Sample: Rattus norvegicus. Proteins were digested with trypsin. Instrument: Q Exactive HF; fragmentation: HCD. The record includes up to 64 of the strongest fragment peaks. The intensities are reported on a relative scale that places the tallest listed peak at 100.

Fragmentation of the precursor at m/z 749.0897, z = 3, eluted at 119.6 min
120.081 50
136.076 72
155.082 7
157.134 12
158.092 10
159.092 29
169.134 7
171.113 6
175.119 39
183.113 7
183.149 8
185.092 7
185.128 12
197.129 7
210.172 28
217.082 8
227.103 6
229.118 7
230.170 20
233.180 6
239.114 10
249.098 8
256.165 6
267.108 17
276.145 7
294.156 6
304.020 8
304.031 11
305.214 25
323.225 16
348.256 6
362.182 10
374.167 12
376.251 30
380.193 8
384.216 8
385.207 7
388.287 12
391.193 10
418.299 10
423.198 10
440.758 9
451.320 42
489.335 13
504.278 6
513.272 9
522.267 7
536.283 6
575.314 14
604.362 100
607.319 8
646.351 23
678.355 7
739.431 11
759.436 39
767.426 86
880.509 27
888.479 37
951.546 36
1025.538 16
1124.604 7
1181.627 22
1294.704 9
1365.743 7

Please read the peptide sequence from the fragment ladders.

With m/z 749.0897 and charge 3+, the precursor has a neutral mass of 2244.247 Da.

y ladder, starting at 19.018 for water plus a proton, read from the C-terminus:
y1 175.119: +156.101 = R
y3 391.193: +216.074 = maybe D + T, or E + S; order not shown
y4 504.278: +113.085 = L/I
y5 575.314: +71.036 = A
y6 646.351: +71.037 = A
y7 759.436: +113.085 = L/I
y8 888.479: +129.043 = E
y9 1025.538: +137.059 = H
y10 1124.604: +99.066 = V
y11 1181.627: +57.023 = G
y12 1294.704: +113.077 = L/I
y13 1365.743: +71.039 = A
Last y -> MH+ (whole peptide): 879.51 = an unassigned stretch

The b series is read from the N-terminus and starts from a proton (1.007):
b1 376.251: +375.244 = A with the terminal +304.21
b2 489.335: +113.084 = L/I
b3 604.362: +115.027 = D
b4 767.426: +163.064 = Y
b5 880.509: +113.083 = L/I
b6 951.546: +71.037 = A

The steps fix [TMTpro]-ALDYLALGVHELAAL{216.074}R, where a mass stands for residues that they leave open. Any L could be I.

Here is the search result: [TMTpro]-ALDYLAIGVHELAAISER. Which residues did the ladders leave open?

SE accounts for the 216.074 gap (calc. 216.075).
Calculated mass 2244.244 Da; observed 2244.247 Da.

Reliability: 99%
Fragment matches: 136.076 = imm Y | 157.134 = int LA-CO | 158.092 = y1-NH3 | 171.113 = int IG | 175.119 = y1 | 185.128 = int LA | 217.082 = int SE | 229.118 = int LD | 239.114 = int HE-CO | 249.098 = int HE-H2O | 256.165 = int LAA | 267.108 = int HE | 294.156 = int GVH | 305.214 = tag ion | 348.256 = a1 | 362.182 = int HEL-H2O | 374.167 = y3-NH3 | 376.251 = b1 | 380.193 = int HEL | 385.207 = int ELAA | 391.193 = y3 | 423.198 = int GVHE | 489.335 = b2 | 504.278 = y4 | 513.272 = y9++ | 575.314 = y5 | 604.362 = b3 | 646.351 = y6 | 739.431 = a4 | 759.436 = y7 | 767.426 = b4 | 880.509 = b5 | 888.479 = y8 | 951.546 = b6 | 1025.538 = y9 | 1124.604 = y10 | 1181.627 = y11 | 1294.704 = y12 | 1365.743 = y13